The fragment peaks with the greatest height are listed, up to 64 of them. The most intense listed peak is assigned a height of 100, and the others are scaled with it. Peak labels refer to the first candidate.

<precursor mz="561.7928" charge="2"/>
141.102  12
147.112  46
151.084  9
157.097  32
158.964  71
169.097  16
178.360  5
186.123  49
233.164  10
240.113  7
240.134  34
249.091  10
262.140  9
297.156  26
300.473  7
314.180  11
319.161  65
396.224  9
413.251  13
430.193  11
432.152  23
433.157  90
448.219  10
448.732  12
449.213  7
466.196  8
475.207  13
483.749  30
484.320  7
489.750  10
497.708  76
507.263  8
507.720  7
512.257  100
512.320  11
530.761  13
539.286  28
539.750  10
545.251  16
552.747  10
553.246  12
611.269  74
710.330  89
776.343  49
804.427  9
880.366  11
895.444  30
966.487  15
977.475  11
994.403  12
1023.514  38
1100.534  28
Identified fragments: 147.112: y1, 157.097: b2, 262.140: y2, 314.180: internal-GAK(cam), 319.161: y3, 396.224: b4-NH3, 413.251: b4, 430.193: y4-H2O, 483.749: y8++, 512.257: y9++, 512.320: b5, 611.269: y5, 710.330: y6, 804.427: b7, 895.444: y7, 966.487: y8, 1023.514: y9
Proposed peptide: VGAK(cam)VYEGDK, 90%
Mods: carbamidomethylation on K4; Theoretical neutral mass: 1121.5717 Da; Precursor mass error: -0.6 ppm; Bonds covered: 8 of 9; Protein's organism: Bdellovibrio bacteriovorus; Precursor neutral mass: 1121.571 Da; Order taken from the database: Y6-E7

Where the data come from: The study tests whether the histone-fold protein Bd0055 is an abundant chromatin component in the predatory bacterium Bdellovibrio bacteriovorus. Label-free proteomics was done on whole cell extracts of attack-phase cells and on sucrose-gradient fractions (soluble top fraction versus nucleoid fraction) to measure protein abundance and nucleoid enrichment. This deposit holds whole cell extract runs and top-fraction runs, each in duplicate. Sample conditions: organism: Bdellovibrio bacteriovorus; material: cells; extract: whole cell extract; method: Q Exactive, HCD, 120 min gradient. The protease here was trypsin. The spectra were recorded with HCD fragmentation.